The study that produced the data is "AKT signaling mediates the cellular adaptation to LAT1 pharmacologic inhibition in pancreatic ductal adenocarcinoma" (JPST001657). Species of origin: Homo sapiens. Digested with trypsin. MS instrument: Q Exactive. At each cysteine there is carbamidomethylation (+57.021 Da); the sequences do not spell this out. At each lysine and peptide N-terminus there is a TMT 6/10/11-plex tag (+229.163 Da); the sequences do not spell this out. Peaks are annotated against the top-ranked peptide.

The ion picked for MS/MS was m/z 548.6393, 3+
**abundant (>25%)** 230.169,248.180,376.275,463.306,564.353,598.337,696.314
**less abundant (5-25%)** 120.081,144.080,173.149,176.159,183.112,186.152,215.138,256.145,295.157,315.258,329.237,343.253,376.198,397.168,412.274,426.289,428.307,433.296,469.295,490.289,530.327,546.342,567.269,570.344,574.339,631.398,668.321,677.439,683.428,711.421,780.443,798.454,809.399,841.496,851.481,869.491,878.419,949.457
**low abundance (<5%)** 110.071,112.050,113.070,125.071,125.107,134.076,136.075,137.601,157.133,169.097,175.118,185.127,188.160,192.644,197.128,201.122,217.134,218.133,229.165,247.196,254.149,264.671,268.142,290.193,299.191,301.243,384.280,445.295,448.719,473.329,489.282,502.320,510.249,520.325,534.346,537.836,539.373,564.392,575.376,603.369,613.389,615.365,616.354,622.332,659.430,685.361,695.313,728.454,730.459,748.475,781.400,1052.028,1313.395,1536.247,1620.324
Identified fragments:
230.169,intact tag
376.275,y1
397.168,b1
412.274,b2-H3PO4
445.295,y2-H2O
463.306,y2
469.295,b3-H3PO4
510.249,b2
546.342,y3-H2O
564.353,y3
567.269,b3
598.337,b4-H3PO4
615.365,y10-H2O(2+)
659.430,y4-H2O
668.321,a4
677.439,y4
696.314,b4
711.421,b5-H3PO4
730.459,y5-H2O
748.475,y5
781.400,a5
798.454,b6-H3PO4
809.399,b5
869.491,b7-H3PO4
878.419,b6-H2O
949.457,b7-H2O
Leading candidate: S[+79.9663]LGEISALTSK - 0.99
Chemical formula: C63[13C]8H125N14[15N]2O25P | Explained intensity: 50% | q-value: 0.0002 | Organism: Homo sapiens | Residues whose order the peaks leave open: none